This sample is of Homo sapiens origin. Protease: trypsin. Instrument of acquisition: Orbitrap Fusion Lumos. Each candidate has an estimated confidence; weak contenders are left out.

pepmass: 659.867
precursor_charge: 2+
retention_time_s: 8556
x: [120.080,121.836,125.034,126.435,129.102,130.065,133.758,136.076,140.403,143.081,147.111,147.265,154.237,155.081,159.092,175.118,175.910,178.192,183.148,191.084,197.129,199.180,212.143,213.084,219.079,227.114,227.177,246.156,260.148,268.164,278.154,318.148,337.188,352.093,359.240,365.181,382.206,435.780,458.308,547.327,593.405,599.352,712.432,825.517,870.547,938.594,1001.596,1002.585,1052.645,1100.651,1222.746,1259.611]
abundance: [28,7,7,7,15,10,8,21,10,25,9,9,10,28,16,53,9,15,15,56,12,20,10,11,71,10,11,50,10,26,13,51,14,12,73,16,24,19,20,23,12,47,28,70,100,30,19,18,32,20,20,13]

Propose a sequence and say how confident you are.
SMVMPLLGLVMK
P(correct): 0.99
Runners-up: n/a

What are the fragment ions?
870.547 (y(8)), 219.079 (b(2)), 191.084 (a(2)), 318.148 (b(3)), 547.327 (y(5)), 1100.651 (y(10)), 1001.596 (y(9)), 435.780 (y(8)²⁺), 129.102 (y(1)-H2O), 278.154 (y(2)), 593.405 (internal PLLGLV), 147.111 (y(1))

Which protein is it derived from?
Dolichol kinase (DOLK, Q9UPQ8), residues 85 to 96.